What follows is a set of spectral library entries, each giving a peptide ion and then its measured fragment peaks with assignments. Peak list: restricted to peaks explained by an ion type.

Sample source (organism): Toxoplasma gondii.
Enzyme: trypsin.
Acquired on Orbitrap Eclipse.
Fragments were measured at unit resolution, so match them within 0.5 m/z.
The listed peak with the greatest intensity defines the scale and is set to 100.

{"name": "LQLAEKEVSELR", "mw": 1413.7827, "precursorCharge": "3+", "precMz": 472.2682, "mass_to_charge": [157.14,175.13,225.19,242.15,288.27,417.22,430.86,486.38,495.27,504.33,505.37,531.01,578.56,587.50,603.40,604.37,651.52,714.42,732.45,733.50,860.53,861.58,989.59,990.61,1060.69], "i": [28,37,26,66,61,11,54,28,20,67,22,55,11,100,77,25,14,11,90,39,37,21,26,14,20], "label": ["y1-18","y1","b2-17","b2","y2","y3","y7^2","y8-18^2 or y4-18","y8^2","y4","y4 M+1","y9^2","y10-18^2","y10^2","y5","y5 M+1","y11^2","y6-18","y6","y6 M+1","y7","y7 M+1","y8","y8 M+1","y9"]}
How sure: near certain, 99%

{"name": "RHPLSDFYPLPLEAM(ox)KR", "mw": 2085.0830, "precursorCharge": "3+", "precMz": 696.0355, "mass_to_charge": [120.11,129.13,136.15,175.11,353.74,427.48,430.81,508.86,521.30,535.97,557.49,617.63,650.47,706.36,707.46,763.55,853.52,854.53,860.53,861.55,973.59,1016.59,1017.58,1070.74,1226.68,1227.60], "i": [17,7,46,9,22,39,71,26,8,25,26,6,13,24,12,8,49,25,100,37,8,60,48,26,18,11], "label": ["Imm-F","a1","Imm-Y","y1","b6^2","b7^2","y7^2","b8^2","y4","y9^2","b9^2","y10^2","y5","b6","b6 M+1","y6","b7","b7 M+1","y7","y7 M+1","y8","b8","b8 M+1","y9","b10","b10 M+1"]}
How sure: near certain, 99%

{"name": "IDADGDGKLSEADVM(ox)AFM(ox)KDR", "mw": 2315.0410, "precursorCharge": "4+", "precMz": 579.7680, "mass_to_charge": [175.10,201.10,229.14,392.32,465.73,608.53,634.91,697.03,712.32,716.69,735.36,773.10,783.39,930.49,951.81], "i": [17,21,35,12,13,16,27,67,26,16,100,33,20,9,10], "label": ["y1","a2","b2","y6^2","y7^2","y10^2","y17^3","y19^3","y5","y12^2","y20^3","y13^2","y6","y7","y17^2"]}
How sure: near certain, 99%

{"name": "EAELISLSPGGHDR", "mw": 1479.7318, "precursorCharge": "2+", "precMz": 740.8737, "mass_to_charge": [175.08,201.09,330.17,425.30,443.36,567.56,638.39,725.40,726.47,731.86,838.53,925.60,926.60,1038.65], "i": [30,20,49,28,27,21,75,83,26,29,43,100,54,52], "label": ["y1","b2","b3","b4-18","b4","y11-18^2","y6","y7","y7 M+1","precursor-18^2","y8","y9","y9 M+1","y10"]}
How sure: near certain, 99%

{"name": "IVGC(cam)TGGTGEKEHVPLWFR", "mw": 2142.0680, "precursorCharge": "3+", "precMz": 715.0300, "mass_to_charge": [120.11,175.11,185.22,213.12,699.65,718.51,719.45,778.73,807.14,817.63,937.79,954.57,966.32,1015.55], "i": [17,10,34,12,10,39,19,9,21,12,15,10,100,12], "label": ["Imm-F","y1","a2","b2","y11^2","y5","y5 M+1","y13^2","y14^2","y6","y16^2","y7","y17^2","y18^2"]}
How sure: near certain, 99%

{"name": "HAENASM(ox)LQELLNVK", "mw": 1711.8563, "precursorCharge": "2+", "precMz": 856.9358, "mass_to_charge": [129.10,147.13,181.11,209.08,320.14,338.17,360.22,452.26,473.39,495.25,523.33,564.39,586.43,593.32,610.37,757.41,870.59,998.50,1127.62,1240.73,1241.67,1504.87], "i": [31,38,43,100,26,25,53,43,60,24,48,87,24,44,26,49,34,29,62,46,29,36], "label": ["y1-18","y1","a2","b2","b3-18","b3","y3","b4","y4","a5","b5","b10^2","y5","b6-17","b6","b7","b8","b9","b10","b11","b11 M+1","y13"]}
How sure: near certain, 99%